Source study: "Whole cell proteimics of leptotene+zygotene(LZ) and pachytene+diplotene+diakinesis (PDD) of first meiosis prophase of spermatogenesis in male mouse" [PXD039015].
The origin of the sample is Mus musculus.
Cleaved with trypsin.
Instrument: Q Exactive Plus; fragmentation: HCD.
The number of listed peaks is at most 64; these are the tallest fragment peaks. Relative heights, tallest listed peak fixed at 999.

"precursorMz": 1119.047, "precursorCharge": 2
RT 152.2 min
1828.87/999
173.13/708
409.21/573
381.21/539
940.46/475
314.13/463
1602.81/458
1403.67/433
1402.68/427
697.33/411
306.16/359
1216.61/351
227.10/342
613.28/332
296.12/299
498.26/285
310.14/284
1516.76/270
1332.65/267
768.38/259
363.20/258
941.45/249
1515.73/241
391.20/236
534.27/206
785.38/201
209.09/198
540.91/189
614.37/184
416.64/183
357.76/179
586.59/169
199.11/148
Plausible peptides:
1. (-17.03)-QPTVPESLADYITAAYVEMR (0.99)
PTMs: cyclisation to pyroglutamate on the N-terminus; Molecular formula: C100H153N23O33S; Share of listed intensity explained: 69%; Bonds covered: 12 of 19; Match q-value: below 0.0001; Protein match: DNA replication licensing factor MCM7 (Mcm7, Q61881); Protein positions: 570-589; Taxon: Mus musculus; Neutral mass: 2236.079 Da
Assignments:
306.16,y2
534.27,y4
697.33,y5
768.38,y6
940.46,y8
1216.61,y10
1402.68,y12
1515.73,y13
1602.81,y14
1828.87,y16
209.09,b2
310.14,b3
409.21,b4
391.20,b4-18
381.21,a4
227.10,internal PE
296.12,internal PES-18
314.13,internal PES
498.26,internal PESLA
613.28,internal PESLAD